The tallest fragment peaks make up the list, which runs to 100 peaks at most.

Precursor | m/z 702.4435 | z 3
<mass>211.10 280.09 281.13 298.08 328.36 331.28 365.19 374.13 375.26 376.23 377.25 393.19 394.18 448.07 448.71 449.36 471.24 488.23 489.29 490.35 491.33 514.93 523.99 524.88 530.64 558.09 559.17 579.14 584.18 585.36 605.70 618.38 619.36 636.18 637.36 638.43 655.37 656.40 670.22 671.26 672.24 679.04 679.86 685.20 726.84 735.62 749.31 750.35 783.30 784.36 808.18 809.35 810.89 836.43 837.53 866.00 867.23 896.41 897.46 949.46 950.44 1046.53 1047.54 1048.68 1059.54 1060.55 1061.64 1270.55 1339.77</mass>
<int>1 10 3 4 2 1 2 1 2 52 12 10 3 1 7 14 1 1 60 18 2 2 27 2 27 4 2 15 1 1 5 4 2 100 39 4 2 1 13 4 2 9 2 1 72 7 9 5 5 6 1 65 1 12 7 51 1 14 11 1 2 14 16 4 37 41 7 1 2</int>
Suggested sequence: (tmt)-LQIAQLYPISIFIK(tmt) (prob. 0.99)
Molecular formula: C97[13C]8H171N19[15N]2O23
Calculated mass: 2104.3066 Da
Precursor error: +1.0 ppm
Explained intensity: 71%
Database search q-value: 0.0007
Observed mass: 2104.309 Da
Peak identities:
mz,ion
376.23,y1 +K(tmt)
489.29,y2 +I
636.18,y3 +F
749.31,y4 +I
375.26,y4^2
836.43,y5 +S
1046.53,y7 +PI
523.99,y7^2
605.70,y8^2 +Y
783.30,b5
896.41,b6 +L
448.71,b6^2
1059.54,b7 +Y
530.64,b7^2
579.14,b8^2 +P
679.04,b10^2 +IS
735.62,b11^2 +I
809.35,b12^2 +F
866.00,b13^2 +I
618.38,y3-18
1339.77,b10-17
670.22,b10-18^2 or b10-17^2
377.25,y1 isotope
490.35,y2 isotope
637.36,y3 isotope
750.35,y4 isotope
837.53,y5 isotope

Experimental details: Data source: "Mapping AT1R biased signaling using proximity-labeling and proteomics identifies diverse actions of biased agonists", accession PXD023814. Species sampled: Homo sapiens. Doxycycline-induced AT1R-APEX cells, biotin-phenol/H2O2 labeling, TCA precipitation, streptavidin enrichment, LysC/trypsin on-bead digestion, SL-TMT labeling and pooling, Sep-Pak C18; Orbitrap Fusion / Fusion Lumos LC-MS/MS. Recorded for this sample: material: cells (streptavidin-enriched proximity-labeled proteins); genotype: doxycycline-inducible AT1R-APEX overexpression; extract: biotin-streptavidin enrichment; method: TMT multiplexed labeling, Orbitrap. Digestion protease: trypsin. Fragmented by CID. Fragment m/z values are accurate only to about 0.5.